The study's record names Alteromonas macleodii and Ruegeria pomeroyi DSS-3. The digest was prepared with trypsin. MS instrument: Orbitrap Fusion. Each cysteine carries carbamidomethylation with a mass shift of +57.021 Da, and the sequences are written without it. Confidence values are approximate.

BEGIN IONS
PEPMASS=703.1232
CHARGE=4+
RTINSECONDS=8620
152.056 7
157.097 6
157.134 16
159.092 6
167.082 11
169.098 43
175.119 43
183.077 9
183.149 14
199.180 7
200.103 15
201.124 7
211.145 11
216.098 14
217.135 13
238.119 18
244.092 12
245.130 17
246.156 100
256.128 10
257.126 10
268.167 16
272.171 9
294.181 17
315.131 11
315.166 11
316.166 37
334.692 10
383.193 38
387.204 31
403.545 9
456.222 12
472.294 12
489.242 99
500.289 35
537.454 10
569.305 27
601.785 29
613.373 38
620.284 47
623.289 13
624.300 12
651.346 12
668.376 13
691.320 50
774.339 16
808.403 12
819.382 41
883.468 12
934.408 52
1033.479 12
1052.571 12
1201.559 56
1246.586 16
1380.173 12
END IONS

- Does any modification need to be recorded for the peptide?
  No reportable modification.

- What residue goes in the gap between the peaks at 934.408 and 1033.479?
  Between the peaks lies a gap of 99.071, matching valine (V), for which the residue mass is 99.068.

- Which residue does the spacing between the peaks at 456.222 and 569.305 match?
  For a gap of 113.083, the match is leucine or isoleucine (L/I), with residue mass 113.084.

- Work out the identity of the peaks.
  m/z 175.119: y1
m/z 246.156: y2
m/z 489.242: y5
m/z 620.284: y6
m/z 691.320: y7
m/z 819.382: y9
m/z 934.408: y10
m/z 1033.479: y11
m/z 1201.559: y13
m/z 200.103: b2
m/z 456.222: b5
m/z 569.305: b6
m/z 668.376: b7
m/z 883.468: b9
m/z 183.077: b2-NH3
m/z 651.346: b7-NH3
m/z 169.098: int(PA)
m/z 183.149: int(LP-CO)
m/z 211.145: int(LP)
m/z 216.098: int(SQ)
m/z 217.135: int(PF-CO)
m/z 244.092: int(DGA)
m/z 245.130: int(PF)
m/z 257.126: int(ANA)
m/z 268.167: int(PAV)
m/z 315.131: int(DGAA)
m/z 315.166: int(VSQ)
m/z 316.166: int(PFA)
m/z 383.193: int(PAVD)
m/z 387.204: int(PFAA)
m/z 500.289: int(PFAAL)
m/z 613.373: int(PFAALL)

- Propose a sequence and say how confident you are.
  AQANALVSQLPFAALLPAVDGAAMGADAR (very high, 99%)